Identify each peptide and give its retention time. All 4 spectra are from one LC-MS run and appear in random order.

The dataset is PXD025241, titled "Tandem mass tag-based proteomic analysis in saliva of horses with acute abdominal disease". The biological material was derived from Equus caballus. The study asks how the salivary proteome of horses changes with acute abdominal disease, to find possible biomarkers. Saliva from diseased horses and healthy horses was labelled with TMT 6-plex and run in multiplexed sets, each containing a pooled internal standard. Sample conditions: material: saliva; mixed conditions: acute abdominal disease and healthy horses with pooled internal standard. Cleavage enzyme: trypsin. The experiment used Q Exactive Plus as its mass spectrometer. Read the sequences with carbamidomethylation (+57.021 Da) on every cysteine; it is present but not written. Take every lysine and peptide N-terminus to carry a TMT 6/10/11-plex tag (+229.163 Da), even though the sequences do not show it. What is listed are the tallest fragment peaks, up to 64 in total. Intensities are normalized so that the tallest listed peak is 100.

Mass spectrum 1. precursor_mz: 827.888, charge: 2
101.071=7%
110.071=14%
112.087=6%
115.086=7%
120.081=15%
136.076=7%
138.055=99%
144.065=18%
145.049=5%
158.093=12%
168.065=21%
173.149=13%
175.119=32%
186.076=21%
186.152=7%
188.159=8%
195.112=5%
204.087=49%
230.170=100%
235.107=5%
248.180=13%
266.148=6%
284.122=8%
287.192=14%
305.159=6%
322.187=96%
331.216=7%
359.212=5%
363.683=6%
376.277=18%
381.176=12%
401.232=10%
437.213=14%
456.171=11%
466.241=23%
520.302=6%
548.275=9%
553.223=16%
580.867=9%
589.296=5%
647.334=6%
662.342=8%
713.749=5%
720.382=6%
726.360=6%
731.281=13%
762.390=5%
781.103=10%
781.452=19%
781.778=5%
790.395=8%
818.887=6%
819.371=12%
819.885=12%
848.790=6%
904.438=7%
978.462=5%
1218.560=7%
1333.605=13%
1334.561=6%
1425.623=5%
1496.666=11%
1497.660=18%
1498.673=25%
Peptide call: GNFNQNQADDFR
Match confidence: high
Interpreted peaks: [(175.119, "y1"), (322.187, "y2"), (437.213, "y3"), (287.192, "b1"), (401.232, "b2"), (662.342, "b4"), (790.395, "b5"), (904.438, "b6"), (1218.560, "b9"), (1333.605, "b10"), (158.093, "y1-NH3"), (305.159, "y2-NH3"), (520.302, "a3"), (818.887, "prec-H2O++"), (819.371, "prec-NH3++"), (101.071, "immonium Q"), (112.087, "immonium R-NH3"), (120.081, "immonium F"), (230.170, "cleaved tag")]
Recorded at 60.9 min

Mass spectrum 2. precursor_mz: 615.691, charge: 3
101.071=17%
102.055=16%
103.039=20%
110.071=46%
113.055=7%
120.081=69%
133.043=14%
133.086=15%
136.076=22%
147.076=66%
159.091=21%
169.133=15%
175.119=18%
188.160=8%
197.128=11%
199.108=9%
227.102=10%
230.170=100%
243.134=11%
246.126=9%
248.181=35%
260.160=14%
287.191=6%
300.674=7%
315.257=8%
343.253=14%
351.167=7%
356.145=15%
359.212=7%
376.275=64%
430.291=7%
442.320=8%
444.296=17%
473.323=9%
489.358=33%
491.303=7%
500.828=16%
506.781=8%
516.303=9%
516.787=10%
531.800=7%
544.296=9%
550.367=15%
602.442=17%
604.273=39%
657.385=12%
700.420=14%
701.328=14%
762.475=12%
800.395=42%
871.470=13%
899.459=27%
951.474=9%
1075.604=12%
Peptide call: DSGDPVVIACLIK
Match confidence: very high
Interpreted peaks: [(376.275, "y1"), (489.358, "y2"), (602.442, "y3"), (762.475, "y4"), (604.273, "b4"), (701.328, "b5"), (800.395, "b6"), (899.459, "b7"), (871.470, "a7"), (133.043, "immonium C(cam)"), (230.170, "cleaved tag")]
Recorded at 95.5 min

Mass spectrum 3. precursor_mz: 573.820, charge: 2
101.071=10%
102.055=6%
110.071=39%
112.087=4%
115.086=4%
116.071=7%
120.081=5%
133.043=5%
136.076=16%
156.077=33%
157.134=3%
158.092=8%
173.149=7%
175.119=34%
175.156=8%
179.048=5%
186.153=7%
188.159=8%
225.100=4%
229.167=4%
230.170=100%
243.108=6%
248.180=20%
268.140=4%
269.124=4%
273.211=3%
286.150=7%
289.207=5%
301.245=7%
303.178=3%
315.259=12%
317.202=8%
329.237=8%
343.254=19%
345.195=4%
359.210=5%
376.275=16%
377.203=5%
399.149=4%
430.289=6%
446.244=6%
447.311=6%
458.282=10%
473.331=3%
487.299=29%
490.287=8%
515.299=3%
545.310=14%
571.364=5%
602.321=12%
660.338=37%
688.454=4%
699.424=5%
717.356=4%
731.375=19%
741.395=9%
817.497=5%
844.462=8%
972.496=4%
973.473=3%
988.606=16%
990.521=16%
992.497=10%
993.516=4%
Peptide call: SIDDALQR
Match confidence: very high
Interpreted peaks: [(175.119, "y1"), (303.178, "y2"), (487.299, "y4"), (602.321, "y5"), (717.356, "y6"), (317.202, "b1"), (430.289, "b2"), (545.310, "b3"), (660.338, "b4"), (731.375, "b5"), (844.462, "b6"), (158.092, "y1-NH3"), (286.150, "y2-NH3"), (289.207, "a1"), (101.071, "immonium Q"), (112.087, "immonium R-NH3"), (230.170, "cleaved tag")]
Recorded at 62.3 min

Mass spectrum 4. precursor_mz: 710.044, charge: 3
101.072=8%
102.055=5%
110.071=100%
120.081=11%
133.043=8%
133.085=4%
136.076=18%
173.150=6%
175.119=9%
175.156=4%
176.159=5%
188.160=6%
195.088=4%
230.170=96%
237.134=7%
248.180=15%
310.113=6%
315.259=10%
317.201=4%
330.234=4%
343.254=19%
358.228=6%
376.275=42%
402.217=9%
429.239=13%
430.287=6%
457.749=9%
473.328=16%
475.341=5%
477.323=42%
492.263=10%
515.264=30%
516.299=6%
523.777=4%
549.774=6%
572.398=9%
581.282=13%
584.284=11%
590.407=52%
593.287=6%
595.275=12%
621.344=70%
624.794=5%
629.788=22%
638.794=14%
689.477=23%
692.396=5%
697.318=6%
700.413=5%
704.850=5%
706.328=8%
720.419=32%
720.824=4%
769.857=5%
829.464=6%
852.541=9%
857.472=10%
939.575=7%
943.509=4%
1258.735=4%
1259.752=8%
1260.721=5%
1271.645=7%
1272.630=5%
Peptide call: LYN[Deamidated]VHGDCSYILSK
Match confidence: very high
Interpreted peaks: [(376.275, "y1"), (689.477, "y4"), (852.541, "y5"), (939.575, "y6"), (1271.645, "y9"), (704.850, "y10++"), (343.254, "b1"), (621.344, "b3"), (720.419, "b4"), (857.472, "b5"), (429.239, "b5++"), (457.749, "b6++"), (515.264, "b7++"), (595.275, "b8++"), (638.794, "b9++"), (629.788, "b9-H2O++"), (315.259, "a1"), (195.088, "int HG"), (237.134, "int VH"), (310.113, "int HGD"), (110.071, "immonium H"), (133.043, "immonium C(cam)"), (136.076, "immonium Y"), (230.170, "cleaved tag")]
Recorded at 81.6 min